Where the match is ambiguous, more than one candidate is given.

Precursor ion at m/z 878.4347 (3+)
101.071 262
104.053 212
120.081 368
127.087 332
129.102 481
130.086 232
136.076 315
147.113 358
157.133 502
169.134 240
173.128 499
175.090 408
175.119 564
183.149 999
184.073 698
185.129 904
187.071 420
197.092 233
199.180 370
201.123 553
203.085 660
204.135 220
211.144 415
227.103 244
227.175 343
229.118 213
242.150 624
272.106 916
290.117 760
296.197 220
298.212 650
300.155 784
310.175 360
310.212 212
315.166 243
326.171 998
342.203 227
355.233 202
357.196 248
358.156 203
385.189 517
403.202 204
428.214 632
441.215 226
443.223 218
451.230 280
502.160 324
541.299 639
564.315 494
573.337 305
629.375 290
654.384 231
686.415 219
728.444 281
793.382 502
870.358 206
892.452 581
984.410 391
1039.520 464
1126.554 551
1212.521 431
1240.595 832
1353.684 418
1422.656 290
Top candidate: DALQIIEDISLPIDINDDQAMYK
Confidence in the match: confident
Mods: none; Precursor error: -4.5 ppm; Cleavages seen: 12 of 22; Precursor neutral mass: 2632.282 Da
Fragment annotation:
101.071 262 imm Q
104.053 212 imm M
120.081 368 n/a
127.087 332 n/a
129.102 481 y1-H2O
130.086 232 y1-NH3
136.076 315 imm Y
147.113 358 y1
157.133 502 n/a
169.134 240 n/a
173.128 499 n/a
175.090 408 n/a
175.119 564 n/a
183.149 999 n/a
184.073 698 n/a
185.129 904 n/a
187.071 420 b2
197.092 233 n/a
199.180 370 n/a
201.123 553 n/a
203.085 660 n/a
204.135 220 n/a
211.144 415 n/a
227.103 244 n/a
227.175 343 n/a
229.118 213 n/a
242.150 624 n/a
272.106 916 n/a
290.117 760 n/a
296.197 220 n/a
298.212 650 n/a
300.155 784 b3
310.175 360 y2
310.212 212 n/a
315.166 243 n/a
326.171 998 internal PID
342.203 227 internal IDI
355.233 202 internal LQI
357.196 248 n/a
358.156 203 n/a
385.189 517 n/a
403.202 204 n/a
428.214 632 b4
441.215 226 y3
443.223 218 n/a
451.230 280 n/a
502.160 324 n/a
541.299 639 b5
564.315 494 n/a
573.337 305 n/a
629.375 290 n/a
654.384 231 b6
686.415 219 n/a
728.444 281 n/a
793.382 502 n/a
870.358 206 y7
892.452 581 n/a
984.410 391 y8
1039.520 464 n/a
1126.554 551 n/a
1212.521 431 y10
1240.595 832 n/a
1353.684 418 n/a
1422.656 290 y12

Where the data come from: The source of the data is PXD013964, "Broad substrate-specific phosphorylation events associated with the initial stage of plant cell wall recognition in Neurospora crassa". The material is from Neurospora crassa. Sample conditions: strain: FGSC 2489; genotype: wild type; medium: Vogel's salts, pre-grown on 2% sucrose; treatment: glucomannodextrins; dose: 2 mM; time: 2 minute. Digestion of the proteins employed trypsin. The instrument was Q Exactive.